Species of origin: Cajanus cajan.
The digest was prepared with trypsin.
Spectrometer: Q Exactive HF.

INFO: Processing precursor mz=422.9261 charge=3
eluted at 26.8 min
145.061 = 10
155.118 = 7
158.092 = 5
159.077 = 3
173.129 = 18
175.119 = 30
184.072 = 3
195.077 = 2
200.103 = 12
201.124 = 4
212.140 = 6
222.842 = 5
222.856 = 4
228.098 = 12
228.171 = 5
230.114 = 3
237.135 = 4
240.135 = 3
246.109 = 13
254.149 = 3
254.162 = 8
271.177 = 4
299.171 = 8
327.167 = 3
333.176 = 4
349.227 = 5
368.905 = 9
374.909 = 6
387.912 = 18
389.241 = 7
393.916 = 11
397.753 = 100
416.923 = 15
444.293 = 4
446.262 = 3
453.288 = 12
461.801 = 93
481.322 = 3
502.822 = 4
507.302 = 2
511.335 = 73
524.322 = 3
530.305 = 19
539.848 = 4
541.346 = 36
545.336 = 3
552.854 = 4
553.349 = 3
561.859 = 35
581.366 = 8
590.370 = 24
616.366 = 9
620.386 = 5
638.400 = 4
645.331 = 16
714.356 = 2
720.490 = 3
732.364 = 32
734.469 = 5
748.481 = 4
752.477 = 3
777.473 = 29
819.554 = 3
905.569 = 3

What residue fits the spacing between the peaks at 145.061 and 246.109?
The separation is 101.048, consistent with threonine (T) at residue mass 101.048.

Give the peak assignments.
b2 145.061
y1-NH3 158.092
int GT 159.077
int TV-CO 173.129
y1 175.119
int TV 201.124
b3-H2O 228.098
int VK 228.171
b3 246.109
int PGV 254.149
int PR 254.162
y5²⁺ 271.177
b4-H2O 327.167
y6²⁺ 349.227
y10³⁺ 374.909
y7-NH3²⁺ 389.241
y11³⁺ 393.916
y7²⁺ 397.753
precursor-H2O³⁺ 416.923
y4 444.293
y8-NH3²⁺ 453.288
y8²⁺ 461.801
int VKPR 481.322
y9-NH3²⁺ 502.822
int PRPGV 507.302
y9²⁺ 511.335
y5-NH3 524.322
y5 541.346
y10-H2O²⁺ 552.854
y10-NH3²⁺ 553.349
y10²⁺ 561.859
y11-H2O²⁺ 581.366
y11²⁺ 590.370
int PRPGVL 620.386
y7-NH3 777.473
y8-NH3 905.569

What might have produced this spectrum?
{"SGTVKPRPGVLR": 0.99}